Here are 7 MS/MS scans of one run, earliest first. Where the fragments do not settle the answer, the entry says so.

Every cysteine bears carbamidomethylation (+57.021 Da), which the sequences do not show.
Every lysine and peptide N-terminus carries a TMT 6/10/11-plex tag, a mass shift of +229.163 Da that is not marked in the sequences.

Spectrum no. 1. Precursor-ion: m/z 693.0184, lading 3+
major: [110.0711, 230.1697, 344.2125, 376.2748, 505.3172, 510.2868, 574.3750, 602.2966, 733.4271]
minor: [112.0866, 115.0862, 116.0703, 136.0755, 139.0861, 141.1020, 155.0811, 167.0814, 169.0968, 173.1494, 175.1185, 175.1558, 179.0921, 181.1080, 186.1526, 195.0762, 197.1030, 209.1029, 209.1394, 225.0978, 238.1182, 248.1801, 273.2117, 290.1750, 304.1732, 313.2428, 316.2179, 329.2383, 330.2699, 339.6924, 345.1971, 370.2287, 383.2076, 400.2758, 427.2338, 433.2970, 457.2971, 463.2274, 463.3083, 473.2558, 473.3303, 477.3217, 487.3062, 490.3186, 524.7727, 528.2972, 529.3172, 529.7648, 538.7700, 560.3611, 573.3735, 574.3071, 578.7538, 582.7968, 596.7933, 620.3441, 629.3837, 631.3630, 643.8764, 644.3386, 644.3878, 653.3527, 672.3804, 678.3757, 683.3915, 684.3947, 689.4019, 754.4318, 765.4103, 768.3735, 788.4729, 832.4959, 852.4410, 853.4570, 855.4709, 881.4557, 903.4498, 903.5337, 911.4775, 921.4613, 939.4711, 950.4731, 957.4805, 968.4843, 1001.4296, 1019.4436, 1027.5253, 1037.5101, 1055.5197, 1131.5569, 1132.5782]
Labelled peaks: immonium H (110.0711) | intact tag (230.1697) | y1+ (376.2748) | b1+ (344.2125) | y2+ (505.3172) | y4+ (733.4271) | b3-H3PO4+ (510.2868) | y5+ (832.4959) | y3+ (620.3441) | y6+ (903.5337) | b8-H3PO4+ (939.4711) | a1+ (316.2179) | y2-H2O+ (487.3062) | b7-H3PO4+ (852.4410) | b8-H2O+ (1019.4436) | b5-H3PO4+ (678.3757) | b6-H3PO4+ (765.4103) | b9-H2O++ (578.7538) | b9-H3PO4++ (538.7700)
Likeliest peptide: NPS[Phospho]PASSSHAVLDEK (high, 95%)

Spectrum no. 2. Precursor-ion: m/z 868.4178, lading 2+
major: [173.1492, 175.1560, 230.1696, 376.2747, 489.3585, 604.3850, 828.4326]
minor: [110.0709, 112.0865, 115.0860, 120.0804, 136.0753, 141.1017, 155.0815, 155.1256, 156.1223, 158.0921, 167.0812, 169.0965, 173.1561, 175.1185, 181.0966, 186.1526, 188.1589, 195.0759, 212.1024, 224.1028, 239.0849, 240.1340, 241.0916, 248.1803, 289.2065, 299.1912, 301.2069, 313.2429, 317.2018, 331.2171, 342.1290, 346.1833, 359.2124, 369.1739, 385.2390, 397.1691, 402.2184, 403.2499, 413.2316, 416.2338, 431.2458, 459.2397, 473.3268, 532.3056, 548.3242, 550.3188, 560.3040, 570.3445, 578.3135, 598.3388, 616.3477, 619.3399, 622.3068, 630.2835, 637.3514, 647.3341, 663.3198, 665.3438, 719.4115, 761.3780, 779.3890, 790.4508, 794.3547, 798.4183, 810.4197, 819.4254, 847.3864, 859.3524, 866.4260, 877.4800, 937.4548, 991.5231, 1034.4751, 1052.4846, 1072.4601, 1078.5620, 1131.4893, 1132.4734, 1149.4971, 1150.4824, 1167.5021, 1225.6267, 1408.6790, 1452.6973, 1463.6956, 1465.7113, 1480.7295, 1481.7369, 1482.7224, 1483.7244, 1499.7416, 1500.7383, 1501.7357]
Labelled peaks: intact tag (230.1696) | y2+ (489.3585) | y1+ (376.2747) | y3+ (604.3850) | b9-H3PO4+ (1149.4971) | precursor-H3PO4++ (819.4254) | b2-H3PO4+ (413.2316) | b8-H3PO4+ (1034.4751) | y4+ (719.4115) | y6+ (877.4800) | b5-H3PO4+ (761.3780) | immonium F (120.0804) | b4-H3PO4+ (647.3341) | y8+ (1078.5620) | y5+ (790.4508) | y7+ (991.5231) | a3+ (630.2835) | b3-H3PO4+ (560.3040) | b1+ (397.1691) | b5+ (859.3524) | a1+ (369.1739) | y9+ (1225.6267)
Likeliest peptide: S[Phospho]NFSNSADDIK (high, 85%) / SNFS[Phospho]NSADDIK (very low, 10%)
The site of the modification is ambiguous.

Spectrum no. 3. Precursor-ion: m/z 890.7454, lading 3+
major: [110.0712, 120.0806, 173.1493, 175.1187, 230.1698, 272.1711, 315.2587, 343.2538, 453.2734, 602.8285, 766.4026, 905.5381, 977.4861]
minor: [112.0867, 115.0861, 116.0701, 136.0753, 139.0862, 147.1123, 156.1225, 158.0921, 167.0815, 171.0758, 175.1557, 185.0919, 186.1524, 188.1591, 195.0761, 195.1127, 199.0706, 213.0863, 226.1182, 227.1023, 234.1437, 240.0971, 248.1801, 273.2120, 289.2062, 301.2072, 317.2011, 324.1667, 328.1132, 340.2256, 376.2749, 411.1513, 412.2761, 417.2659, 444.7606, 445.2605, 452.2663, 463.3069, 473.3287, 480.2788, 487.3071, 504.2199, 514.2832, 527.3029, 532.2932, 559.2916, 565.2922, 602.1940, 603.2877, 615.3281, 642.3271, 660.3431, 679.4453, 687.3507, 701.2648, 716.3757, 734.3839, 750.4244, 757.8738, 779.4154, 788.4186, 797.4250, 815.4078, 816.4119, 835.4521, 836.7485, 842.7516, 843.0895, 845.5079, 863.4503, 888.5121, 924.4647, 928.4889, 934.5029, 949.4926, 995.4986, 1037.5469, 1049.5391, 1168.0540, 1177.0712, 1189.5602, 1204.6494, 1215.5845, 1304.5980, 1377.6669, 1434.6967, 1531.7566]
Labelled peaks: intact tag (230.1698) | y1+ (175.1187) | y5++ (453.2734) | immonium F (120.0806) | y5+ (905.5381) | b7-H2O+ (977.4861) | b3-H2O+ (514.2832) | b1+ (317.2011) | b9-H2O+ (1189.5602) | b5-H2O+ (716.3757) | b2+ (445.2605) | y5-NH3+ (888.5121) | int. PDD (328.1132) | b6-H2O+ (863.4503) | b4-H2O+ (615.3281) | y3++ (340.2256) | immonium R-NH3 (112.0867) | b5+ (734.3839) | a2+ (417.2659) | y3+ (679.4453) | b7+ (995.4986) | y1-NH3+ (158.0921) | a1+ (289.2062) | b3+ (532.2932) | b10-H2O+ (1304.5980) | y5-NH3++ (444.7606)
Likeliest peptide: SQSTTFNPDDM[Oxidation]S[Phospho]EPEFKR (low, 60%) / SQSTT[Phospho]FNPDDM[Oxidation]SEPEFKR (very low, 15%) / SQST[Phospho]TFNPDDM[Oxidation]SEPEFKR (very low, 10%)
The site of the modification is ambiguous.

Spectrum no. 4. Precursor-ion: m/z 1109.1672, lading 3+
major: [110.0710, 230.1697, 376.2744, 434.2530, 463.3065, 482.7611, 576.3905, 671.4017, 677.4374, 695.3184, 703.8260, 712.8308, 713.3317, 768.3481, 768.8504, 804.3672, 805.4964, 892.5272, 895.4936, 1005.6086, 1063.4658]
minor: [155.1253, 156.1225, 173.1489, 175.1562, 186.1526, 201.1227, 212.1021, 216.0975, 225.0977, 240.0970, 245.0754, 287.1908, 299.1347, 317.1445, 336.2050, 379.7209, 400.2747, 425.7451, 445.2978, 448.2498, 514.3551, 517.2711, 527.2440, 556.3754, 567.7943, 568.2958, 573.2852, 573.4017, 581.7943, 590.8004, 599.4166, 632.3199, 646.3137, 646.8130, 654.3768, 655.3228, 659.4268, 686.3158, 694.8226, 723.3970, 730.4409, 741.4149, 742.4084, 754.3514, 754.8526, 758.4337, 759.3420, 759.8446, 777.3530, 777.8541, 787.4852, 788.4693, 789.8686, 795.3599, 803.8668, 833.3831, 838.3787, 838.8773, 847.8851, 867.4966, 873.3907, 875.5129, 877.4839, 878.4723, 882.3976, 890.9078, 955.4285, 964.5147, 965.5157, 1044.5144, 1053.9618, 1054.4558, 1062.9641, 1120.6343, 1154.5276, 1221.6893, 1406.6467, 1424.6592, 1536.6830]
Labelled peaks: y2+ (463.3065) | intact tag (230.1697) | y4+ (677.4374) | y3+ (576.3905) | y6+ (892.5272) | y1+ (376.2744) | b4+ (671.4017) | b11-H3PO4++ 13C (713.3317) | b11-H3PO4++ (712.8308) | y5+ (805.4964) | b6+ (895.4936) | y7+ (1005.6086) | b7-H3PO4++ (482.7611) | immonium H (110.0710) | b6++ (448.2498) | y8+ (1120.6343) | int. SQ (216.0975) | b4-NH3+ (654.3768) | y5-NH3+ (788.4693) | y9+ (1221.6893) | b3+ (556.3754) | a6+ (867.4966) | b5+ (758.4337) | b10-H3PO4++ (655.3228) | a5+ (730.4409) | b4++ (336.2050) | int. SQT-H2O (299.1347) | b12-H3PO4++ 13C (777.8541) | b1+ (287.1908) | b12-H3PO4++ (777.3530) | int. SQT (317.1445) | b7-H3PO4+ 13C (965.5157) | b2+ (400.2747) | y2-H2O+ (445.2978) | int. ED (245.0754) | b6-NH3+ (878.4723) | int. LS (201.1227) | b7-H3PO4+ (964.5147) | b6-H2O+ (877.4839) | b9-H3PO4++ (590.8004) | int. SH (225.0977) | b5++ (379.7209) | y4-H2O+ (659.4268) | b11-H3PO4+ (1424.6592) | y5-H2O+ (787.4852)
Likeliest peptide: GLRDSHS[Phospho]SEEDEAS[Phospho]SQTDLSQTISK (low, 50%) / GLRDSHS[Phospho]SEEDEASS[Phospho]QTDLSQTISK (low, 40%) / GLRDSHS[Phospho]SEEDEASSQT[Phospho]DLSQTISK (very low, 5%)
The site of the modification is ambiguous.

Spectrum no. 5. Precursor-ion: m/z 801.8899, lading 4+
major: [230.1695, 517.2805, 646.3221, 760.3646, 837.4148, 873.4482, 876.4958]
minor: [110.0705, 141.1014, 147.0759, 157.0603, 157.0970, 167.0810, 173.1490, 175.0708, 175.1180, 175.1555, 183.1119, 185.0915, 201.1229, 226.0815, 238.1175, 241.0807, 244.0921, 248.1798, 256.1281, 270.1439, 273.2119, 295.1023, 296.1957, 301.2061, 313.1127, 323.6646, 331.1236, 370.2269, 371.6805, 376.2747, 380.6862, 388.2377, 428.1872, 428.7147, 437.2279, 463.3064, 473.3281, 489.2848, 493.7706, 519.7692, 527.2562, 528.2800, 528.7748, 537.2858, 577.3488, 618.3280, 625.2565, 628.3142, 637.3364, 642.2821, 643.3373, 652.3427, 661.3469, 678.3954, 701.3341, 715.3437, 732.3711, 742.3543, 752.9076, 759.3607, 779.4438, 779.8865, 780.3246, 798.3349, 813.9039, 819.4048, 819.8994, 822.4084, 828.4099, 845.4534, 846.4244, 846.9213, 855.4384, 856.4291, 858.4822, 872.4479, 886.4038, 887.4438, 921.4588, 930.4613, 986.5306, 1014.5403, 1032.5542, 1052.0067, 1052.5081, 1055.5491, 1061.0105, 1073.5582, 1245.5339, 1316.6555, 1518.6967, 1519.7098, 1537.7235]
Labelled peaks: b5+ (760.3646) | b6+ (873.4482) | intact tag (230.1695) | b4+ (646.3221) | y14-H3PO4++ (837.4148) | y6+ (876.4958) | b3+ (517.2805) | a6+ (845.4534) | y2+ (463.3064) | b7+ (986.5306) | y1+ (376.2747) | y3+ (577.3488) | a5+ (732.3711) | int. PSADRD (642.2821) | int. EN-H2O (226.0815) | y4+ (678.3954) | int. SS (175.0708) | int. EN (244.0921) | b1+ (301.2061) | b2+ (388.2377) | int. SS-H2O (157.0603) | int. LS (201.1229) | b11-H2O+ (1316.6555) | y14++ (886.4038) | a4+ (618.3280) | y10-H3PO4++ (652.3427) | y19-H3PO4++ (1061.0105) | a3+ (489.2848) | int. SS-CO (147.0759) | int. PSADR (527.2562) | a1+ (273.2119) | b5-H2O+ (742.3543) | b8+ (1073.5582) | int. PS (185.0915) | y8-H3PO4+ (1032.5542) | int. PS-CO (157.0970) | int. PS-H2O (167.0810) | b8-H2O+ (1055.5491) | y6-H2O+ (858.4822) | y16-H3PO4++ (930.4613) | b6-NH3+ (856.4291) | b6-H2O+ (855.4384) | int. PSA (256.1281) | y5+ (779.4438) | b2-H2O+ (370.2269) | b4-H2O+ (628.3142) | int. PSA-H2O (238.1175) | int. LS-H2O (183.1119) | y10++ (701.3341)
Likeliest peptide: ASEENLLSSSSVPSADRDSS[Phospho]PTTNSK (moderate, 75%) / ASEENLLSSSSVPSADRDS[Phospho]SPTTNSK (very low, 15%)
The site of the modification is ambiguous.

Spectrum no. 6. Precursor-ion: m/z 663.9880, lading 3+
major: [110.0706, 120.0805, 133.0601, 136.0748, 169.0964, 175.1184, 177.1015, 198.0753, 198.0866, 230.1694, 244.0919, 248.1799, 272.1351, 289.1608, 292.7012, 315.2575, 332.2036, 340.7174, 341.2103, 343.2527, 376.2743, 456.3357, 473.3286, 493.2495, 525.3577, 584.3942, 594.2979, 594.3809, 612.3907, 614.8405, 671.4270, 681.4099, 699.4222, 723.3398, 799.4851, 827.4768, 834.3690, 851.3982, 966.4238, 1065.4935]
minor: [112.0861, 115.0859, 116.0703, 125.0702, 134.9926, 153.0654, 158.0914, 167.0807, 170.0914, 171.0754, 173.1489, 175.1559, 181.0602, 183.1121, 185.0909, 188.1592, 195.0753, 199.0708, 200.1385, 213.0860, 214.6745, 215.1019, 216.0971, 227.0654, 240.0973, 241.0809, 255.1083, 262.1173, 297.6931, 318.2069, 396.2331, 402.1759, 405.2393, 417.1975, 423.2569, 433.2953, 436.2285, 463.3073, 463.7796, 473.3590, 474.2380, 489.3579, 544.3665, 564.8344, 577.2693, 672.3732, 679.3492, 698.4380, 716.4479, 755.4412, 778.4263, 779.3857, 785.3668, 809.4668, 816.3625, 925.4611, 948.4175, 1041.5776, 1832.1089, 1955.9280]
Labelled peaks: intact tag (230.1694) | y5+ (594.2979) | b1+ (343.2527) | immonium F (120.0805) | b4-H3PO4+ (612.3907) | y4+ (493.2495) | b6-H3PO4+ (827.4768) | y1+ (175.1184) | y6+ (723.3398) | b5-H3PO4+ (699.4222) | b3-H3PO4+ (525.3577) | y7-NH3+ (834.3690) | y8+ (966.4238) | y7+ (851.3982) | b2+ (456.3357) | a1+ (315.2575) | y2-NH3+ (272.1351) | int. DQ (244.0919) | y9+ (1065.4935) | y2+ (289.1608) | int. SQ-H2O (198.0866) | y1-NH3+ (158.0914) | b5-H2O+ (779.3857) | y3+ (436.2285) | int. SQ (216.0971) | y7-H2O++ (417.1975) | int. VD (215.1019) | y8-H2O+ (948.4175) | b8-H3PO4+ (1041.5776) | y5-NH3+ (577.2693) | b6+ (925.4611) | int. FN (262.1173) | immonium R-NH3 (112.0861)
Likeliest peptide: LIS[Phospho]SSQVDQETGFNR (high, 90%) / LISS[Phospho]SQVDQETGFNR (very low, 5%)
The site of the modification is ambiguous.

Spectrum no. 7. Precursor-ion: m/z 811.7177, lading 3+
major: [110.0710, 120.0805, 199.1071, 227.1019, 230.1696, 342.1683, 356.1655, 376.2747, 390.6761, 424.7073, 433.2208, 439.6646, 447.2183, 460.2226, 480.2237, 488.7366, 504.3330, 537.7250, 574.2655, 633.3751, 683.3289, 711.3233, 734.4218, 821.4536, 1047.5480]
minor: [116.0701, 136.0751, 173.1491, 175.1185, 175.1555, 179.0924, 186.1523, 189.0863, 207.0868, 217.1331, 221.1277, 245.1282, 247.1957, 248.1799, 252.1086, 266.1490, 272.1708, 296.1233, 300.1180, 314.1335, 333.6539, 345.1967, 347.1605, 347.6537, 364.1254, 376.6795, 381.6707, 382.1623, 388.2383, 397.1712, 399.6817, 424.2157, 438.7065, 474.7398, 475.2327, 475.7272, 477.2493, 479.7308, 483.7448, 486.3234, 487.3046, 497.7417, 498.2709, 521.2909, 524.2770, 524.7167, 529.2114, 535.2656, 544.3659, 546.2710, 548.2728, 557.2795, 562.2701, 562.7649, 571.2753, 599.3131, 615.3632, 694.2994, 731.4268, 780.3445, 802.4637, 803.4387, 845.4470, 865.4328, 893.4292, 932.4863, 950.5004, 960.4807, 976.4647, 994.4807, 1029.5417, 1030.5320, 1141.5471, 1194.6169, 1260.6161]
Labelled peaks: b5-H3PO4++ (390.6761) | intact tag (230.1696) | b7-H2O++ (537.7250) | y7+ (1047.5480) | b3+ (574.2655) | b2+ (460.2226) | immonium H (110.0710) | y1+ (376.2747) | y2+ (504.3330) | y5+ (821.4536) | immonium F (120.0805) | b6-H3PO4++ (447.2183) | b5++ (439.6646) | y3+ (633.3751) | int. PE (227.1019) | int. PE-CO (199.1071) | b4+ (711.3233) | b4++ (356.1655) | y4+ (734.4218) | a4+ (683.3289) | b7-H3PO4++ (497.7417) | b5-H3PO4+ (780.3445) | y6+ (950.5004) | b1+ (345.1967) | y2-NH3+ (487.3046) | int. PES (314.1335) | y8+ (1194.6169) | b8-H3PO4++ (571.2753) | b6-H3PO4+ (893.4292) | a3+ (546.2710) | y6-H2O+ (932.4863) | y3-H2O+ (615.3632) | y7-H2O+ (1029.5417) | int. PES-H2O (296.1233) | b4-H2O++ (347.1605) | int. NH (252.1086) | b8-H3PO4+ (1141.5471) | y7++ (524.2770) | y5-H2O+ (803.4387) | b4-NH3++ (347.6537) | y7-NH3+ (1030.5320) | y2-H2O+ (486.3234) | b7-H3PO4+ (994.4807) | int. FP (245.1282) | int. FP-CO (217.1331) | int. ST (189.0863) | b4-NH3+ (694.2994)
Likeliest peptide: DDNHS[Phospho]LTFFPESTEQK (very high, 99%)

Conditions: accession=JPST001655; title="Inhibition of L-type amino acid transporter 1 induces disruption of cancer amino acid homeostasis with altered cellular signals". The analysed material came from Homo sapiens. Sample conditions: material: biliary tract cancer cells; strain: KKU-100; time: 15 min; extract: Fe(III)-IMAC phosphopeptide enrichment. Proteins were digested with trypsin. The mass spectrometer used for acquisition was Q Exactive.